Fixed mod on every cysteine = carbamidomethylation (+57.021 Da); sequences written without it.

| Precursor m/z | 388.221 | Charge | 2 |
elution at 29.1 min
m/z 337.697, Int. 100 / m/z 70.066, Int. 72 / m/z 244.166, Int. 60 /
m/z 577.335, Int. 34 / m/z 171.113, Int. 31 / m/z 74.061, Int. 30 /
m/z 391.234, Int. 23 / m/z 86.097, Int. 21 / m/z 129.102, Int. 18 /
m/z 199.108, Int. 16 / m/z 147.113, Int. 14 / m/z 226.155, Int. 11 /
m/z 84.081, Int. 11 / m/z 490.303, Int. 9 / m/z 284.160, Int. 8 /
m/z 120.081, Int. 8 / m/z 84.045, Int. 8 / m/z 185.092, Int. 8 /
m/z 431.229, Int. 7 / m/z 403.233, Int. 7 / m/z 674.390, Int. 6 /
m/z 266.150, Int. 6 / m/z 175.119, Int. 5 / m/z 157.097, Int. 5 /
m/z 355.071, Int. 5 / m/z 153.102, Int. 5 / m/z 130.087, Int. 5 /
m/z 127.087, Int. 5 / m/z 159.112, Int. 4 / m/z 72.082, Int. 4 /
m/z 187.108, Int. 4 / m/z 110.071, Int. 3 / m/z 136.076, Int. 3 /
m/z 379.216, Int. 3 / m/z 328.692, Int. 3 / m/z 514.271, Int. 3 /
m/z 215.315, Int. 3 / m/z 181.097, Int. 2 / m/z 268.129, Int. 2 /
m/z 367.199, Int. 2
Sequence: TPSVFPK
How sure: confident, 99%
Chemical formula: C37H58N8O10
Calculated monoisotopic mass: 774.4276 Da
Bonds covered: 6 of 6
Species: Frankia alni
Observed mass: 774.427 Da
Order not fixed by the main ion series: none
Explained peaks: imm(P) (70.066); imm(V) (72.082); a1+ (74.061); imm(K-NH3) (84.081); imm(F) (120.081); y1-H2O+ (129.102); y1-NH3+ (130.087); y1+ (147.113); int. PS-CO (157.097); int. SV-CO (159.112); a2+ (171.113); b2-H2O+ (181.097); int. PS (185.092); int. SV (187.108); b2+ (199.108); y2-H2O+ (226.155); y2+ (244.166); int. PSV-H2O (266.150); b3-H2O+ (268.129); int. PSV (284.160); y6-H2O++ (328.692); y6++ (337.697); b4-H2O+ (367.199); precursor-H2O++ (379.216); y3+ (391.234); int. PSVF (431.229); y4+ (490.303); b5-H2O+ (514.271); y5+ (577.335); y6+ (674.390)

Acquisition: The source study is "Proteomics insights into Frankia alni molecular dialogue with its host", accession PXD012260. The sample was sourced from Frankia alni ACN14a. The sample: strain: ACN14a. The proteins had been digested by trypsin. The data come from Q Exactive.